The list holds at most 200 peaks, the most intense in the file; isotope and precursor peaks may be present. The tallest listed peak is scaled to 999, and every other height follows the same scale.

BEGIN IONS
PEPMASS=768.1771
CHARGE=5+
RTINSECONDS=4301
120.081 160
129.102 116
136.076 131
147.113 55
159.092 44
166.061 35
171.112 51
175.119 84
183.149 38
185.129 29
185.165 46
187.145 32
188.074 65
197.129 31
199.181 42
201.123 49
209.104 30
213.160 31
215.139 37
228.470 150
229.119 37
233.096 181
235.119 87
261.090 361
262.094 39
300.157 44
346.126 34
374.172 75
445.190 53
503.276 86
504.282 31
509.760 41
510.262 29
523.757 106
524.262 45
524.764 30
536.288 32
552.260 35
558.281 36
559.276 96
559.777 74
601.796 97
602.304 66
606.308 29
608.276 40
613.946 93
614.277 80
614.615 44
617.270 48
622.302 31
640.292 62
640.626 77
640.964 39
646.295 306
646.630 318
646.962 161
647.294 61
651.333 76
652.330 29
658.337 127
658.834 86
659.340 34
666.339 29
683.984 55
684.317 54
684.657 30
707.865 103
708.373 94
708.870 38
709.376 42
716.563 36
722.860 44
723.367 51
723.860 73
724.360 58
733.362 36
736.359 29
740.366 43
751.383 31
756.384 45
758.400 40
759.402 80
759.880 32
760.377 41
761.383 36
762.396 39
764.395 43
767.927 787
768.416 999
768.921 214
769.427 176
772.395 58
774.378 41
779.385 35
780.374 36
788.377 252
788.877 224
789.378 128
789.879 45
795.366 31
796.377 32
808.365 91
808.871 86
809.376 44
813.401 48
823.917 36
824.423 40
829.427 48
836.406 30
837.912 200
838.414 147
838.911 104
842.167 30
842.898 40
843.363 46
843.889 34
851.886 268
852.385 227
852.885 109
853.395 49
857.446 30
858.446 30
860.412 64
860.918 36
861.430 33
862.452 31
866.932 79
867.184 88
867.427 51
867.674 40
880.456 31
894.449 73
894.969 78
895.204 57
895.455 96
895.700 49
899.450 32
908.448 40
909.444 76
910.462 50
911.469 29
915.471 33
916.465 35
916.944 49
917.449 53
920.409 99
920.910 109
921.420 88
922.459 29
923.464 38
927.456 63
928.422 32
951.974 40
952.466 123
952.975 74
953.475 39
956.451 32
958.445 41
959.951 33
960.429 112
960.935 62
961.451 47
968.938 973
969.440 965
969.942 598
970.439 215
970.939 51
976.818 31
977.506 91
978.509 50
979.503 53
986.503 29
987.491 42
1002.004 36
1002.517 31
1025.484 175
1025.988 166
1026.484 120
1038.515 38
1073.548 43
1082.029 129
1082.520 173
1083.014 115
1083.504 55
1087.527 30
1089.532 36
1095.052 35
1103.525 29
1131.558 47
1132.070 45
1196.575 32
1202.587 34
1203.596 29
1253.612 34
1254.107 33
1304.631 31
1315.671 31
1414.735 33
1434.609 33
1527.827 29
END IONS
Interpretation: MEIVDHALHALTDEVIIPHSGWEREPNEDCKPR
Chance of being right: 0.99
Mods: none
Theoretical neutral mass: 3835.8410 Da
Explained intensity: 53%
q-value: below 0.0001
From protein: Catenin delta-1 (CTNND1, O60716)
Protein positions: 487-519
Observed mass: 3835.849 Da
Stretches of unproven order: M1-E2, V4-A7, L11-T12, W22-E23, R24-E25, P26-D29, C30-P32
Fragment assignments: 159.092 imm W, 175.119 y1, 185.129 int(AL), 185.165 int(IV-CO), 187.145 int(LT-CO), 197.129 int(LT-H2O), 201.123 int(EV-CO), 209.104 int(HA), 213.160 int(IV), 215.139 int(LT), 229.119 int(EV), 233.096 a2, 235.119 int(PH), 261.090 b2, 262.094 b2 iso1, 346.126 int(TDE), 374.172 b3, 445.190 int(TDEV), 503.276 y4, 504.282 y4 iso1, 523.757 b9(2+), 524.262 b9(2+) iso1, 524.764 b9(2+) iso2, 559.276 b10(2+), 559.777 b10(2+) iso1, 613.946 y15(3+), 614.277 y15(3+) iso1, 614.615 y15(3+) iso2, 622.302 y10(2+), 646.295 y16(3+), 646.630 y16(3+) iso1, 646.962 y16(3+) iso2, 647.294 y16(3+) iso3, 666.339 b12(2+), 683.984 y17(3+), 684.317 y17(3+) iso1, 684.657 y17(3+) iso2, 723.860 b13(2+), 724.360 b13(2+) iso1, 760.377 b21(3+), 779.385 b14-H2O(2+), 788.377 b14(2+), 788.877 b14(2+) iso1, 789.378 b14(2+) iso2, 789.879 b14(2+) iso3, 796.377 b7, 808.365 y13(2+), 808.871 y13(2+) iso1, 809.376 y13(2+) iso2, 837.912 b15(2+), 838.414 b15(2+) iso1, 838.911 b15(2+) iso2, 843.363 y7-H2O, 851.886 y14(2+), 852.385 y14(2+) iso1, 852.885 y14(2+) iso2, 894.449 b16(2+), 909.444 b8, 920.409 y15(2+), 920.910 y15(2+) iso1, 921.420 y15(2+) iso2, 958.445 y8, 960.429 y16-NH3(2+), 960.935 y16-NH3(2+) iso1, 968.938 y16(2+), 969.440 y16(2+) iso1, 969.942 y16(2+) iso2, 970.439 y16(2+) iso3, 976.818 y25(3+), 1025.484 y17(2+), 1025.988 y17(2+) iso1, 1026.484 y17(2+) iso2, 1082.029 y18(2+), 1131.558 y19(2+), 1253.612 y21(2+), 1254.107 y21(2+) iso1

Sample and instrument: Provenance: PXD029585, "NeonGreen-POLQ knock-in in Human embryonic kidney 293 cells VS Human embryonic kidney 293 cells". Derived from Homo sapiens. Experimental condition: strain: HEK-293T; material: nuclear extract; extract: mNeonGreen-Trap immunoprecipitation. Peptides were produced with trypsin as the protease. The instrument in this experiment was Orbitrap Exploris 480; ions were fragmented by HCD.